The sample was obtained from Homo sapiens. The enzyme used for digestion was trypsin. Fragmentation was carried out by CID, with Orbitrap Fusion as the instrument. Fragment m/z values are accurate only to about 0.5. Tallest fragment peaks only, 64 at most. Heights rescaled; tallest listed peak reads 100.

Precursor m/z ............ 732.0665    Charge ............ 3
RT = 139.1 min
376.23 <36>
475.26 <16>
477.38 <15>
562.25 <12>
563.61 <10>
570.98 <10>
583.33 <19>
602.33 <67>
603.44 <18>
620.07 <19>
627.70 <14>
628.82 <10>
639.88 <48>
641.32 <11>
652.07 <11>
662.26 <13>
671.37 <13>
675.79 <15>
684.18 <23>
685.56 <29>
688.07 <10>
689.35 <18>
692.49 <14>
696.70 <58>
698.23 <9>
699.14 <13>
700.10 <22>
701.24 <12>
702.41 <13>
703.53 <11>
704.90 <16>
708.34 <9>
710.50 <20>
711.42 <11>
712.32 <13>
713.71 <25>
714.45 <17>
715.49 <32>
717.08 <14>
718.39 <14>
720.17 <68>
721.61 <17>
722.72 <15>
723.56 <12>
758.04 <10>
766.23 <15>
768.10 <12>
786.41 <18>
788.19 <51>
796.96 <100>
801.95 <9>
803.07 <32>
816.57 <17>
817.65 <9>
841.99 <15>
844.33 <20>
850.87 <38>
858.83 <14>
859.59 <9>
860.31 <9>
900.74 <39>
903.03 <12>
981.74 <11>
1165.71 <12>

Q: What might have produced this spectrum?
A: [+229.1629]-FSVFYYEILNSPEK[+229.1629], probability 99%

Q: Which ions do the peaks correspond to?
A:
376.23 → y1
583.33 → b7^2
602.33 → y3
603.44 → y3 iso1
639.88 → b8^2
671.37 → y4-H2O
689.35 → y4
696.70 → b9^2
786.41 → y5-NH3
796.96 → b11^2
816.57 → y11^2

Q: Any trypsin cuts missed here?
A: None were missed.

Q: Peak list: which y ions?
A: y1, y3, y4 and y11.